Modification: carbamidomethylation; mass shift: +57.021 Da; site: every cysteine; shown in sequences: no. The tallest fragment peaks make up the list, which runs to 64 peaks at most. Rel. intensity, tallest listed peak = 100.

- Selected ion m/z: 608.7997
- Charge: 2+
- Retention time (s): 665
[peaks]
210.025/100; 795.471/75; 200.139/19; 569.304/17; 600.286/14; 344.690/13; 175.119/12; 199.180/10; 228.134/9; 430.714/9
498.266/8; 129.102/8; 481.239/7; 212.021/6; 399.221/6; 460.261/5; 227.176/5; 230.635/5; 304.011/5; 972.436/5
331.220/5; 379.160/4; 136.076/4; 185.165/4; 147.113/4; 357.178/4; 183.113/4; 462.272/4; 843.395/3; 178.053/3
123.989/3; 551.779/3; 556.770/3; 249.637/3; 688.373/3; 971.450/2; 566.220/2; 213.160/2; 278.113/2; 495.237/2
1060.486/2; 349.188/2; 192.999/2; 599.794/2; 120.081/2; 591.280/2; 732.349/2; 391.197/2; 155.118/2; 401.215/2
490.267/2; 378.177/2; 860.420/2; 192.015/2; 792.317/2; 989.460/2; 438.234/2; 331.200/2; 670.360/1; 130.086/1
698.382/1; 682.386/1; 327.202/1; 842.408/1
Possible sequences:
* NLEGDLDERR 0.99
Theoretical neutral mass: 1215.5844 Da
Precursor error: +0.4 ppm
Matched intensity: 26%
Observed mass: 1215.585 Da
Stretches of unproven order: G4-D5, L6-D7
Fragment annotation: 175.119 -> y1 | 200.139 -> a2 | 228.134 -> b2 | 331.220 -> y2 | 344.690 -> y5²⁺ | 357.178 -> b3 | 430.714 -> y7²⁺ | 460.261 -> y3 | 495.237 -> y8²⁺ | 551.779 -> y9²⁺ | 599.794 -> p-H2O²⁺ | 600.286 -> p-NH3²⁺ | 670.360 -> y5-H2O | 688.373 -> y5 | 842.408 -> y7-H2O | 843.395 -> y7-NH3 | 860.420 -> y7 | 971.450 -> y8-H2O | 972.436 -> y8-NH3 | 989.460 -> y8
Likely interfering peptide: HSPEDPEATMTDQGPSK (3+), giving 147.113 -> y1 | 331.200 -> y3 | 566.220 -> b5 | 732.349 -> y7 | 792.317 -> b7

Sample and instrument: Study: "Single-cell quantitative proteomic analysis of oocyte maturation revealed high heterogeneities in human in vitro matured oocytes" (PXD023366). The specimen is from Homo sapiens. Sample conditions: material: oocyte (single cell); time: metaphase II; treatment: in vitro maturation. Protease used: trypsin. Mass spectrometer Q Exactive HF, fragmentation HCD.